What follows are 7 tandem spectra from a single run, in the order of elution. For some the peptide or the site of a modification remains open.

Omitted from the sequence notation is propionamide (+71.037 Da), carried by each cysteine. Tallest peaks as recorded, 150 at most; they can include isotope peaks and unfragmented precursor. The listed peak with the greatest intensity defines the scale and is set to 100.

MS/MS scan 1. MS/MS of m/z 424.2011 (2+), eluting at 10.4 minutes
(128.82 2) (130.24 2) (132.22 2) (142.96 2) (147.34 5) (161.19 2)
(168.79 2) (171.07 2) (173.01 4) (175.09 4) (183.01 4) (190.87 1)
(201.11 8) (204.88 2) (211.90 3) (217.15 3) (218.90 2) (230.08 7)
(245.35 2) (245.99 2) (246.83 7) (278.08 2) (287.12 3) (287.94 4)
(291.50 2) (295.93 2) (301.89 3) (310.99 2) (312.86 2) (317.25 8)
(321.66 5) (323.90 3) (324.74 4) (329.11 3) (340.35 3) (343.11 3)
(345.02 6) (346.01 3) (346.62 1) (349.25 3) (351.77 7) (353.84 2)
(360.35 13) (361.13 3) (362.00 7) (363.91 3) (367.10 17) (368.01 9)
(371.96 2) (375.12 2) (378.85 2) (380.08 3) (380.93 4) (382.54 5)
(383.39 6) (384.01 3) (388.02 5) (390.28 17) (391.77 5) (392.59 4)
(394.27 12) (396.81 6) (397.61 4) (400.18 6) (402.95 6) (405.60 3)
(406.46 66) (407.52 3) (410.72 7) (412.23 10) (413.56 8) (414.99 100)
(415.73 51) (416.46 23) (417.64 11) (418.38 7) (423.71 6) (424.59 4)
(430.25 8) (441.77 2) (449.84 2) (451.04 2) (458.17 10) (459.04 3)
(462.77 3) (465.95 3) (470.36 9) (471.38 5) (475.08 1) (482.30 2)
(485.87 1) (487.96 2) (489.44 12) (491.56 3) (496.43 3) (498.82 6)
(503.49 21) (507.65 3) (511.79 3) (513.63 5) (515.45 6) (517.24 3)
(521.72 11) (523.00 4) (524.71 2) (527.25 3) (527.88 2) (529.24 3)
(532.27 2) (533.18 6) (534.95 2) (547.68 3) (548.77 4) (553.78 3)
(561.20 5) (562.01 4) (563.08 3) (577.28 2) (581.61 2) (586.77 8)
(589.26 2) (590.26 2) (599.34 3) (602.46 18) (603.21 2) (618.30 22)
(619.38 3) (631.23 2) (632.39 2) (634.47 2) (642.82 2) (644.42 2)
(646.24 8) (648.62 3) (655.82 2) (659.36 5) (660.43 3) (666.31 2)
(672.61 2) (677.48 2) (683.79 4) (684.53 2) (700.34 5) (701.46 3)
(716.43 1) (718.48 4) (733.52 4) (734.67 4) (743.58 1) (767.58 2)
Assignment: DNGMSPVK (prob. 0.80)
Peak annotations:
230.08 → b2
287.12 → b3
412.23 → y4-H2O
414.99 → prec-H2O++
430.25 → y4
602.46 → b6
618.30 → y6
619.38 → y6 13C

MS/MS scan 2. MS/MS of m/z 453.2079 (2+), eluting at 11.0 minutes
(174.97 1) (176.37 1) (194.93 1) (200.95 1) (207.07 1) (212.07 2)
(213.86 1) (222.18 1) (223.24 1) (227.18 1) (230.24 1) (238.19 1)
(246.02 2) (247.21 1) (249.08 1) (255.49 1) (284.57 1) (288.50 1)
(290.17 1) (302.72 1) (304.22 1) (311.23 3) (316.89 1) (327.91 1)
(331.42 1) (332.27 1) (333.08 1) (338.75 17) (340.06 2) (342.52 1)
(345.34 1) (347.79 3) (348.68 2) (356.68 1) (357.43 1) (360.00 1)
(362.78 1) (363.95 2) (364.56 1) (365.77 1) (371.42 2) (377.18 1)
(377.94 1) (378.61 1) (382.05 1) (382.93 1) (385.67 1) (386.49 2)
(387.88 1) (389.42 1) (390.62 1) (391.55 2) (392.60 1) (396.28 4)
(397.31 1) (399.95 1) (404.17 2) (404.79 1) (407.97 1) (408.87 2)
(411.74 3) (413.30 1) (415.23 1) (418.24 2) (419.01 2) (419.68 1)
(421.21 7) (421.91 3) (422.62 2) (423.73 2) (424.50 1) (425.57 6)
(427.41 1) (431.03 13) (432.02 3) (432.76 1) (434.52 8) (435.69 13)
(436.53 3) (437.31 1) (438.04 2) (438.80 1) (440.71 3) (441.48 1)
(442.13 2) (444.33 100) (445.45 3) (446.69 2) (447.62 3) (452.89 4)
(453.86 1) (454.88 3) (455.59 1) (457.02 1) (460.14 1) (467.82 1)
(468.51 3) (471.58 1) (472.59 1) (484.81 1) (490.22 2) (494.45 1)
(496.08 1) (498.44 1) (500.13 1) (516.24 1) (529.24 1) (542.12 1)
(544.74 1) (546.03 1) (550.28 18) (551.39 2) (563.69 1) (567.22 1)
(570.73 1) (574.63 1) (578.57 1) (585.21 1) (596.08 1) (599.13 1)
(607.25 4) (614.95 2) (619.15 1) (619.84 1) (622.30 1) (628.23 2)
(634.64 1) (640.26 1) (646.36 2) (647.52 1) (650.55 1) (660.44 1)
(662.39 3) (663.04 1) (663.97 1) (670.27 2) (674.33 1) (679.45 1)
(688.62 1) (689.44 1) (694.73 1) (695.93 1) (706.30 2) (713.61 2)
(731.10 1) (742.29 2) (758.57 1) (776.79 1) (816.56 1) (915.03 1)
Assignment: QAGVEMDR (prob. 0.65)
Peak annotations:
404.17 → y3-NH3
421.21 → y3
444.33 → prec-H2O++
550.28 → y4
551.39 → y4 13C
706.30 → y6

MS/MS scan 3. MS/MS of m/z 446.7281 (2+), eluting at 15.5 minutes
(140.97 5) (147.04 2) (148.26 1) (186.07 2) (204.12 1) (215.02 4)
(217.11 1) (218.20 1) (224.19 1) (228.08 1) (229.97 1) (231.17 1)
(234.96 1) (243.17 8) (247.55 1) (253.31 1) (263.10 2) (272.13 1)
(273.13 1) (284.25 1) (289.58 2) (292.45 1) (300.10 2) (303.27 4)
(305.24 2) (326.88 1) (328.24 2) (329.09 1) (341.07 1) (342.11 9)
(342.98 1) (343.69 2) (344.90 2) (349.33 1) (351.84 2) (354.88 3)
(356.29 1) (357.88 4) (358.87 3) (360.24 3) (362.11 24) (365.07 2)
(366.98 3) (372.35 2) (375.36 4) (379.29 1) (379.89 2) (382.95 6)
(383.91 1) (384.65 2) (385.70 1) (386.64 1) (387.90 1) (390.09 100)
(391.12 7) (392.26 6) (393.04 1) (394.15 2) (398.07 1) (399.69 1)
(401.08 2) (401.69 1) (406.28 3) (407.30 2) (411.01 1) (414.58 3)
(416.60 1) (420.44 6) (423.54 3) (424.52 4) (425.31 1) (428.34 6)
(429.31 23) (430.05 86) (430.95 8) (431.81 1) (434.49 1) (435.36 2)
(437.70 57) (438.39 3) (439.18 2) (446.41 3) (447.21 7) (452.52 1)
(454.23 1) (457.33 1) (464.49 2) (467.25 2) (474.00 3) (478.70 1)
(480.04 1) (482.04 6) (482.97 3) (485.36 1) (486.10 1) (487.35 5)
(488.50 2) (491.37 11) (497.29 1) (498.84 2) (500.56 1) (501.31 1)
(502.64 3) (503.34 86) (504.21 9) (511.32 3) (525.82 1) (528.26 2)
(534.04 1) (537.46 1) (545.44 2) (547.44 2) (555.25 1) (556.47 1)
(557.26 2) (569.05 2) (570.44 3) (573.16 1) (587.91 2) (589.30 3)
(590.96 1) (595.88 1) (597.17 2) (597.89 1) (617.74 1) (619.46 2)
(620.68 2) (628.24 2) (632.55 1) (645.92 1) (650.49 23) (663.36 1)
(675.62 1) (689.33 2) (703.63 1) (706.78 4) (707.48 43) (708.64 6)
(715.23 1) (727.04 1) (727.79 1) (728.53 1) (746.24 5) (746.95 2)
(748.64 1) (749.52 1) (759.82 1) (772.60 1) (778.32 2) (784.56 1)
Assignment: GGAGFPTGTK (prob. 0.90)
Modified residues: none; Precursor error: -3.8 ppm; Source protein: NADH-quinone oxidoreductase subunit NuoF (CPZ25_002045, A0A4P9C6C5)
Peak annotations:
147.04 → y1
186.07 → b3
243.17 → b4
362.11 → a5
390.09 → b5 or y8++
406.28 → y4
437.70 → prec-H2O++
487.35 → b6
503.34 → y5
504.21 → y5 13C
650.49 → y6
707.48 → y7
708.64 → y7 13C

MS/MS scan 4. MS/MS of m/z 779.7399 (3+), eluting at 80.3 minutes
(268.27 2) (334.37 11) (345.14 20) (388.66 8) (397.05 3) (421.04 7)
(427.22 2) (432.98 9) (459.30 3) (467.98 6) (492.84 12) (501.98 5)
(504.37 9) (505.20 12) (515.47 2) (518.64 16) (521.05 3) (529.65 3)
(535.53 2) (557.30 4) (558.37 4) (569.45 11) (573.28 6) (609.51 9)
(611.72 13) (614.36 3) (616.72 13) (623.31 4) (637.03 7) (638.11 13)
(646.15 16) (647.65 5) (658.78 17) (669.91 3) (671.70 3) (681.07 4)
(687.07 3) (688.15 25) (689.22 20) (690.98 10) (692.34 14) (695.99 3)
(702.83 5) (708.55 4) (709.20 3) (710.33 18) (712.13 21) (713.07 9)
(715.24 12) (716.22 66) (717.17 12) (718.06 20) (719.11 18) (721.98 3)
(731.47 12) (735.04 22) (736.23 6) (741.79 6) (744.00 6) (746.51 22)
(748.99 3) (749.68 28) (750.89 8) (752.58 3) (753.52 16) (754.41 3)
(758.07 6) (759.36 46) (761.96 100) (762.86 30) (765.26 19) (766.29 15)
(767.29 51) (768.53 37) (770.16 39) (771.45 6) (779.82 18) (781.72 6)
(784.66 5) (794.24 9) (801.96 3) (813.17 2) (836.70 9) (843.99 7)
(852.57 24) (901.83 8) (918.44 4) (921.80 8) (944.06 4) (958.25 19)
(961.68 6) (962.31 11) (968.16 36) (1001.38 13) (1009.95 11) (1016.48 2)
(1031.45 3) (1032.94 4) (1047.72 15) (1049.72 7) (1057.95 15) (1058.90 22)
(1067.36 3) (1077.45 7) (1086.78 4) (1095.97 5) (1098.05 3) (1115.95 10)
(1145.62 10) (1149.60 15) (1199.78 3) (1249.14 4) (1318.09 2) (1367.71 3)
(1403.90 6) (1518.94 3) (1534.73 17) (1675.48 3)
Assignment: no peptide assigned

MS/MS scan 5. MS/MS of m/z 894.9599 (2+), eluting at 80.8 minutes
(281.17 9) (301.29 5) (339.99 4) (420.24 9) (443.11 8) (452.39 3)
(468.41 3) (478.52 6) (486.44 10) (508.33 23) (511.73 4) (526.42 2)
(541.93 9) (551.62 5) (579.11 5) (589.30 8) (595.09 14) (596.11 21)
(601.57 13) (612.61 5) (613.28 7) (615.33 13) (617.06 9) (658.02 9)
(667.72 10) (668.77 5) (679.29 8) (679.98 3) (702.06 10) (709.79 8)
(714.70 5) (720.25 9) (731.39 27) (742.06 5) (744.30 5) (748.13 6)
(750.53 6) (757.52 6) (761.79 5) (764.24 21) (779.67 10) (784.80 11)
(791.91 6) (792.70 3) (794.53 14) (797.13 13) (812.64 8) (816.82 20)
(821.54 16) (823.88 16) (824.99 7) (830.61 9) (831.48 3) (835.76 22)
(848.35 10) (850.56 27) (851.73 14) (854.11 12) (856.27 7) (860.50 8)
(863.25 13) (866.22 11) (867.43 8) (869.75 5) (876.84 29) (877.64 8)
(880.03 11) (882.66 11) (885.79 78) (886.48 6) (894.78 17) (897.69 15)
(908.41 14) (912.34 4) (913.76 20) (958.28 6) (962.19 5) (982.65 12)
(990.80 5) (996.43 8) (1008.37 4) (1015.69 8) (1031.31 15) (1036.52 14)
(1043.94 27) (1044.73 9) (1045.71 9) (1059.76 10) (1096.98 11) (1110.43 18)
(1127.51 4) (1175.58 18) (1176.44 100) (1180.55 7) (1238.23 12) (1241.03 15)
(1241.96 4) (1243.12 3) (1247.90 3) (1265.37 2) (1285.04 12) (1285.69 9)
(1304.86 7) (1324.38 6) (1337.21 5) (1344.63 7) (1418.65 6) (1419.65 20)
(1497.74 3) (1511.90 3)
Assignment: QIENGAPTDVFISAAQK (prob. 0.85)
Modified residues: none; Precursor error: -0.1 ppm; Source protein: Molybdate ABC transporter substrate-binding protein (modA, A0A4P9C5A6)
Peak annotations:
613.28 → b6
764.24 → y7
863.25 → y8
885.79 → prec-H2O++
908.41 → b9-H2O
1008.37 → b10-NH3
1176.44 → y11
1285.69 → b12
1304.86 → y13
1418.65 → y14
1497.74 → b15-NH3

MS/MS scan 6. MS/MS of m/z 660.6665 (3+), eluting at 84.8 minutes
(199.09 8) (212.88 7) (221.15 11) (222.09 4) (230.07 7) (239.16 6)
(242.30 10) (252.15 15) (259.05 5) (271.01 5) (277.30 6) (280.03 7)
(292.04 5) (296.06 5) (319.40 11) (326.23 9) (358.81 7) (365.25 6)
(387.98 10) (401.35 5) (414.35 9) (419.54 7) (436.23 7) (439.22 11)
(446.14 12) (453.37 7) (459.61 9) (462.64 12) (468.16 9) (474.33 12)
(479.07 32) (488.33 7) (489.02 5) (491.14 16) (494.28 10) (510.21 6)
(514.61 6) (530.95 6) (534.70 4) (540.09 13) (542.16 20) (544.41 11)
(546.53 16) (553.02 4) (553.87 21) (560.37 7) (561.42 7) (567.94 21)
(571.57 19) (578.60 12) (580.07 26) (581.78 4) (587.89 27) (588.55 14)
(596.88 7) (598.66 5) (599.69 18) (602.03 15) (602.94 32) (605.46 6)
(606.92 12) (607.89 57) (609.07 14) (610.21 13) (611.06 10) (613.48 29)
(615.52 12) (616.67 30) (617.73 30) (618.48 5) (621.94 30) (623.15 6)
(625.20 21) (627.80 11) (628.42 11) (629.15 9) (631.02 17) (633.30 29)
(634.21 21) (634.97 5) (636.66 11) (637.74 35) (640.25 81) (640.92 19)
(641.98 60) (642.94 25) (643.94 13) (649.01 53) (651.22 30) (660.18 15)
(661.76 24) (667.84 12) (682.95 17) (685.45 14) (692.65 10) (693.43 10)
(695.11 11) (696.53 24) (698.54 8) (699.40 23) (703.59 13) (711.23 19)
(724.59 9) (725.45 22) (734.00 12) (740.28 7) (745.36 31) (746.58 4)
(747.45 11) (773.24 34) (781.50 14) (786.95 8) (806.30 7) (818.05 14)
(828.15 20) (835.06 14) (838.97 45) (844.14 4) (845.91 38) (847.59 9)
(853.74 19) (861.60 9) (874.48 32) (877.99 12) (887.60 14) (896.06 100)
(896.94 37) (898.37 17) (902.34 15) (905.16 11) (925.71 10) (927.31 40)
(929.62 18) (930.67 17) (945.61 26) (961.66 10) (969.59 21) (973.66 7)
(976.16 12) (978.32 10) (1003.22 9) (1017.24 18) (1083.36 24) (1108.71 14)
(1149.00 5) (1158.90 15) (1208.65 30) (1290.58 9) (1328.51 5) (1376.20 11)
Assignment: TSDDNLTVMHHLEVLQK (prob. 0.90)
Modified residues: none; Precursor error: -0.3 ppm; Source protein: Dihydropteroate synthase (folP, A0A4P9C8Y3)
Peak annotations:
567.94 → y9++
667.84 → y11++
682.95 → b12++
724.59 → y12++
747.45 → b13++ or b7
781.50 → y13++
838.97 → y14++
853.74 → b15++

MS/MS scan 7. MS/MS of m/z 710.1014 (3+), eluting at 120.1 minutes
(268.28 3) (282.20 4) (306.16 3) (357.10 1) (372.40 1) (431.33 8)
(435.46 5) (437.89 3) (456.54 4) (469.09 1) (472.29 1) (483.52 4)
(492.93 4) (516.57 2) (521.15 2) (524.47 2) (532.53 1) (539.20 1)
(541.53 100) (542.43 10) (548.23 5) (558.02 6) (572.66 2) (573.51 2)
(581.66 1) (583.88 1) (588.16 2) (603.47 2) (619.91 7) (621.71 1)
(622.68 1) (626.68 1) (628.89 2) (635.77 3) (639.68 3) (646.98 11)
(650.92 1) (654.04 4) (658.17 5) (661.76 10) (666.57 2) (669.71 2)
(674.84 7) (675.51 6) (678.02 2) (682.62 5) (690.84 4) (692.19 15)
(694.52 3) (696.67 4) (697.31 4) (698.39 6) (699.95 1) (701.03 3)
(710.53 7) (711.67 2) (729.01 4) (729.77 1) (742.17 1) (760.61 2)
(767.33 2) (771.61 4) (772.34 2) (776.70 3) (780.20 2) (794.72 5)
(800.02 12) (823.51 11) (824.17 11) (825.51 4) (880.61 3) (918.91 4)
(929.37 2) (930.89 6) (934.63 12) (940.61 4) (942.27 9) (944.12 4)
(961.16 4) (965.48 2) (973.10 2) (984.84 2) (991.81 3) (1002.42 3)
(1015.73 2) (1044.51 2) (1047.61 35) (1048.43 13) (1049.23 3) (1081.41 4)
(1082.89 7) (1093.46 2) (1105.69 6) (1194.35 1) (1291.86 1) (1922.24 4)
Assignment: GVLNVLKLPIPPSLVGPGMVK (prob. 0.90)
Modified residues: none; Precursor error: -1.4 ppm; Source protein: Alcohol dehydrogenase (CPZ25_001295, A0A4P9C3V7)
Peak annotations:
492.93 → y10++
524.47 → b10++
541.53 → y11++
823.51 → y16++
934.63 → b9
942.27 → b19++
991.81 → b20++
1047.61 → b10
1048.43 → b10 13C
1081.41 → y11

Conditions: Organism: Eubacterium maltosivorans. Sample conditions: material: cells; time: late exponential phase. Protease: trypsin. The instrument was LTQ Orbitrap, and the fragmentation method was CID. MS2 resolution: low (0.5 m/z tolerance).